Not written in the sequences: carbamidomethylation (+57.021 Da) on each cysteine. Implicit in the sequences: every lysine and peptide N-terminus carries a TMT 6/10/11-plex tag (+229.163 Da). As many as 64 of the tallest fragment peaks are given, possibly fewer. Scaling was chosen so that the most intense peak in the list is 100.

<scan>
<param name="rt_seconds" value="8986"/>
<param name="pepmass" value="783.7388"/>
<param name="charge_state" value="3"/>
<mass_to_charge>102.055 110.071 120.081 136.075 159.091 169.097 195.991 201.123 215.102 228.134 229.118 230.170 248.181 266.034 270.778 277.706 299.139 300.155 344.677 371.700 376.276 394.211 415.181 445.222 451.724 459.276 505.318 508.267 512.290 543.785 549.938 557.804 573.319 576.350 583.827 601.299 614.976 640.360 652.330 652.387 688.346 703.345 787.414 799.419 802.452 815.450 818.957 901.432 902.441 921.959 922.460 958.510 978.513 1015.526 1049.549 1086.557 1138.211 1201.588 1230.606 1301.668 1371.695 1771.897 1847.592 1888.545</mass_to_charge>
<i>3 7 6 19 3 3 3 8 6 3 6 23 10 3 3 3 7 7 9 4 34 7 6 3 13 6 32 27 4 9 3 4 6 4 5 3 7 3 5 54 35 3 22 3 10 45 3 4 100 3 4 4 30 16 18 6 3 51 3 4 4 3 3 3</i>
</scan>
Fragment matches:
b6	902.44
y3	652.39
b9	1201.59
y4	815.45
b4	688.35
y1	376.28
y2	505.32
y5	978.51
tag ion	230.17
b5	787.41
Imm-Y	136.08
y6	1049.55
b7	1015.53
int. DI-CO	201.12
int. DIA	300.16
b8	1086.56
Imm-F	120.08
int. DV	215.10
int. DIAD	415.18
b2	459.28
b3	573.32
int. DI	229.12
b11	1371.70
Imm-E	102.06
Peptide candidates:
- TQNDVDIADVAYYFEK | 99%
Mods: only the fixed ones
Backbone bonds with an ion: 14 of 15
Species: Felis catus
Observed mass: 2348.195 Da

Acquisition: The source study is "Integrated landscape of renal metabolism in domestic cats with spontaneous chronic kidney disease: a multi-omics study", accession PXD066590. Origin (species): Felis catus. The digest was prepared with trypsin. The instrument in this experiment was Orbitrap Fusion Lumos.